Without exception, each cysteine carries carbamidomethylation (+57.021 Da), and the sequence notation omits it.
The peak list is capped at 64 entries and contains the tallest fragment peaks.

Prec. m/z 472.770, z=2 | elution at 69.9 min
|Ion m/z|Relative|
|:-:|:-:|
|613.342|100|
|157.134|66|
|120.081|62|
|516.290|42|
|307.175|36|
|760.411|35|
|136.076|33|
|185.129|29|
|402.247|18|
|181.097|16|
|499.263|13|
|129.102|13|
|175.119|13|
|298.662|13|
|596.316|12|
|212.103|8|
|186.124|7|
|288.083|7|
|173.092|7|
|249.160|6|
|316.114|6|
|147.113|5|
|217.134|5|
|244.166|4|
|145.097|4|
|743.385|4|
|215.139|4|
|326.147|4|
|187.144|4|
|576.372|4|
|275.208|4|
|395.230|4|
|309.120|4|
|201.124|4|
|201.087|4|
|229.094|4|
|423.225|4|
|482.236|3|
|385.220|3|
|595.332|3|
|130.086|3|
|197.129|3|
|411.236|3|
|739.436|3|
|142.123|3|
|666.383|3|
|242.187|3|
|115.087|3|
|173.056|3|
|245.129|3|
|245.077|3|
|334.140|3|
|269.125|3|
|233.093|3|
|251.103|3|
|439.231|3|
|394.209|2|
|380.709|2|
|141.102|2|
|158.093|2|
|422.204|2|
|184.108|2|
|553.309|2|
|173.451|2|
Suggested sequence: AIFPNGGLR
Reliability: firm, 99%
Alternative assignments: nothing close
PTMs: none; Theoretical neutral mass: 943.5240 Da; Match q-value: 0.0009; Organism: Fusobacterium nucleatum; Neutral mass: 943.525 Da; Order not shown by the fragments: A1-I2, G6-L8
Explained peaks: y6 613.34; a2 157.13; immonium F 120.08; y5 516.29; y6^2 307.18; y7 760.41; b2 185.13; y4 402.25; y5-17 499.26; y1 175.12; y6-17^2 298.66; y6-17 596.32; int PN 212.10; int FP-28 217.13; y7-17 743.39; int PNGG 326.15; int NGG 229.09; y4-17 385.22; b4-18 411.24; int FP 245.13; int PNG 269.13; int PNGGL 439.23; y7^2 380.71; y1-17 158.09; int PN-28 184.11

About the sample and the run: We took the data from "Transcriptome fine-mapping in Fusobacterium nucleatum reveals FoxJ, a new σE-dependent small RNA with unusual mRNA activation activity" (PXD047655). Organism of origin: Fusobacterium nucleatum subsp. nucleatum ATCC 23726. Recorded for this sample: strain: ATCC 23726; material: cells; genome: NZ_CP028109.1. The enzyme used for digestion was trypsin. Fragmentation: HCD; instrument: Orbitrap Fusion.